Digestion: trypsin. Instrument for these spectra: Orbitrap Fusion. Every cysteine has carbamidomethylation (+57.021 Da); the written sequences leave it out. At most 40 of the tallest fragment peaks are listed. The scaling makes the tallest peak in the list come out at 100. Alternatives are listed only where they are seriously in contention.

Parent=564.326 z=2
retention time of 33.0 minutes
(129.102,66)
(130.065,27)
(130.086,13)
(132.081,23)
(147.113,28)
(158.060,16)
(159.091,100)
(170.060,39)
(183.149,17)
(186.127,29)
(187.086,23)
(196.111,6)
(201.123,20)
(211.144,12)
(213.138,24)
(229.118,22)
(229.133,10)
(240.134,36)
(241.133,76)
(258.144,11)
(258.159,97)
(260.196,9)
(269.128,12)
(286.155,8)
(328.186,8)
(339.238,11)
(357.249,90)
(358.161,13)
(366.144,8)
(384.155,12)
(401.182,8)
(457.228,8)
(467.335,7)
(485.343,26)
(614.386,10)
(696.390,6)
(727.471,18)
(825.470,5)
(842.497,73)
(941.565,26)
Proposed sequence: WVDLEKPLK
Est. probability: 99%
Mods: none
Elemental formula: C54H86N12O14
Monoisotopic mass: 1126.6386 Da
Matched intensity: 71%
Bonds covered: 8 of 8
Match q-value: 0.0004
From protein: Tyrosine-protein phosphatase non-receptor type 21 (PTPN21, Q16825)
Protein positions: 77-85
Taxon: Homo sapiens
Precursor neutral mass: 1126.637 Da
Peak assignments: 147.113: y1 +K; 260.196: y2 +L; 357.249: y3 +P; 485.343: y4 +K; 614.386: y5 +E; 727.471: y6 +L; 842.497: y7 +D; 941.565: y8 +V; 286.155: b2 +WV; 401.182: b3 +D; 129.102: y1-H2O; 130.086: y1-NH3; 339.238: y3-H2O; 467.335: y4-H2O; 825.470: y7-NH3; 258.159: a2; 183.149: PL-CO internal; 201.123: DL-CO internal; 211.144: PL internal; 229.118: DL internal; 240.134: EK-H2O internal; 258.144: EK internal; 328.186: VDL internal; 358.161: DLE internal; 457.228: VDLE internal; 159.091: immonium W